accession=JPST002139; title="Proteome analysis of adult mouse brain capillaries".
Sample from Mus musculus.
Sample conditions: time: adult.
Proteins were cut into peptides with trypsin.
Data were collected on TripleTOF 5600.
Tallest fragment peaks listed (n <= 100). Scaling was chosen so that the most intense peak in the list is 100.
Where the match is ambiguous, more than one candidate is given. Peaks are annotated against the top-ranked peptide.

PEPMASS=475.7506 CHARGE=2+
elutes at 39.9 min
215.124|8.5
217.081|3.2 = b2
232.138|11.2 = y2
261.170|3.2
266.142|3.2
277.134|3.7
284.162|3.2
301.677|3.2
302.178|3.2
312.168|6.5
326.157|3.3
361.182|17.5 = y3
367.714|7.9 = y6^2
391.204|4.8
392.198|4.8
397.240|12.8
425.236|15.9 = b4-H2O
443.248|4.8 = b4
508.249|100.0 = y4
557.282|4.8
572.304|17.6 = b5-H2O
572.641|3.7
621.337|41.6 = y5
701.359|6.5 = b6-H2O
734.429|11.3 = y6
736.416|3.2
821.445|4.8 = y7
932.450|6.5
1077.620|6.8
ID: ESLLFEGR
Certainty: 0.99
Mods: none; Formula: C42H67N11O14; Monoisotopic mass: 949.4869 Da; Precursor error: -0.3 ppm; Cleavages seen: 6 of 7; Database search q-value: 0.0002; Protein: Hexokinase-1 (Hk1, P17710); Position in protein: 372-379; Protein's organism: Mus musculus; Residues the ladder does not order: G7-R8